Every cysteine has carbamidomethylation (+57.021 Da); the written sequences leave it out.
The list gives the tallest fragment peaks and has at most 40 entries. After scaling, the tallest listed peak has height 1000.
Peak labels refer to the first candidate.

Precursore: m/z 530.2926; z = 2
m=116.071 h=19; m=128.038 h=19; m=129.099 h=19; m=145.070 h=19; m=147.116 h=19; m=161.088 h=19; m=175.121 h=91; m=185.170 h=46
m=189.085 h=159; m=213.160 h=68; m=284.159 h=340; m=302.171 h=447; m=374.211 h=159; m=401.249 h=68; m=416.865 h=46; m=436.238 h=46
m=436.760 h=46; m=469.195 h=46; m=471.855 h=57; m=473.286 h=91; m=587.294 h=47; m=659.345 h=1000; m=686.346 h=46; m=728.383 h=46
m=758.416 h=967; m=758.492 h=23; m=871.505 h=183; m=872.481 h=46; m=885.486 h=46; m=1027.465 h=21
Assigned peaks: 175.121 (y1); 374.211 (y3); 473.286 (y4); 659.345 (y6); 758.416 (y7); 871.505 (y8); 189.085 (b2); 302.171 (b3); 587.294 (b6); 284.159 (b3-H2O); 213.160 (internal IV)
ID: TSIVEGVAQR
Chance of being right: 99%
Close rivals: none
Modified residues: none; Calculated mass: 1058.5720 Da; Intensity explained: 84%; Backbone bonds with an ion: 6 of 9; Precursor neutral mass: 1058.571 Da

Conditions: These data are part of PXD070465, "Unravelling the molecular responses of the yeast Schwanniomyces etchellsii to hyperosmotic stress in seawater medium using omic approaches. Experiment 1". Recorded for this sample: organism: Schwanniomyces etchellsii; strain: CECT 11406; material: yeast cells. Proteolysis was carried out with trypsin. MS instrument: TripleTOF 6600+.